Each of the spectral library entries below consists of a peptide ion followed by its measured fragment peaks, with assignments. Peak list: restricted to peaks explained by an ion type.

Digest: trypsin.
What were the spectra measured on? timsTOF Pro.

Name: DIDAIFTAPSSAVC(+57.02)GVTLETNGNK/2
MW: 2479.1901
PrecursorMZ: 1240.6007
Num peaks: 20
318.179 2 y3
415.183 5 b4
510.256 3 b5-H2O
533.268 7 y5
662.305 15 y6
675.327 10 b6
716.351 2 y14-H2O++
776.387 22 b7
829.408 37 b8-H2O
847.417 20 b8
876.431 11 y8
944.476 2 b9
1032.552 3 y10
1069.024 5 y21++
1126.545 3 y22++
1192.553 3 y11
1232.086 9 precursor-NH3++
1291.630 4 y12
1633.781 14 y16
2480.190 100 precursor
Probability: 99%

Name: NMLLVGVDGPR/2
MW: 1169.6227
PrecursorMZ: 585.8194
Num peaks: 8
246.090 11 b2
329.192 39 y3
427.190 5 y4-NH3
600.309 98 y6
681.369 10 y7-H2O
699.376 100 y7
812.463 69 y8
925.546 37 y9
Probability: 99%